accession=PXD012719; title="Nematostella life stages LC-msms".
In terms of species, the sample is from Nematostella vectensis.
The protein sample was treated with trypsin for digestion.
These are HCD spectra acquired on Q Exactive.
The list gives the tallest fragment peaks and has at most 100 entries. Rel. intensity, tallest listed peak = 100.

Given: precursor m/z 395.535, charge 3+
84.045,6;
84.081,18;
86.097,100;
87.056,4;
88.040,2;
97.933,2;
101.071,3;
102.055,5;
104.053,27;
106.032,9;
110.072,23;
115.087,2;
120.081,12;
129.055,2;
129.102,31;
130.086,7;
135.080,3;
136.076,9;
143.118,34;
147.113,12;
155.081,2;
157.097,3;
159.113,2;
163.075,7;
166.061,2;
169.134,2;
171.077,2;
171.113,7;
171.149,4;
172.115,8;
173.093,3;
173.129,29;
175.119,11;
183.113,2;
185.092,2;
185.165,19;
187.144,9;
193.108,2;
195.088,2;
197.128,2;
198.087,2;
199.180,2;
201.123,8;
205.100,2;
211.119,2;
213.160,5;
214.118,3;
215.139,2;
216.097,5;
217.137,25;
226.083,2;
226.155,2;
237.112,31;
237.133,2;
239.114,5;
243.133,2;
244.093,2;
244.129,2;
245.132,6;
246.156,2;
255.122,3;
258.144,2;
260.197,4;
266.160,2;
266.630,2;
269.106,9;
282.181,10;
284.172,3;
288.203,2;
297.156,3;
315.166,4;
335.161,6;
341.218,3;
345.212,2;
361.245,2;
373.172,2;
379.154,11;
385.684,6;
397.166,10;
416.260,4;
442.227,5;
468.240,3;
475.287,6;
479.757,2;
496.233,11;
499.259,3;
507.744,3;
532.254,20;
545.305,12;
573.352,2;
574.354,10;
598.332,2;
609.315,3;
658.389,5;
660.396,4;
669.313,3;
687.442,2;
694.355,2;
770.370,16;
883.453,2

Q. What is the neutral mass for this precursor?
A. 1183.583 Da, which is the difference m/z − 1.00728 multiplied by 3.

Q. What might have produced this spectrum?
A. GLMITHPMER
ID confidence: very high
Not ruled out: n/a

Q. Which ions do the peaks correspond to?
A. imm E-H2O 84.045; imm L/I 86.097; imm E 102.055; imm M 104.053; imm H 110.072; a2 143.118; b2 171.113; y1 175.119; y4^2+ 266.630; y5^2+ 335.161; y6^2+ 385.684; y7^2+ 442.227; y8^2+ 507.744; y4 532.254; y5 669.313; y7 883.453

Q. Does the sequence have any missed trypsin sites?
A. None present.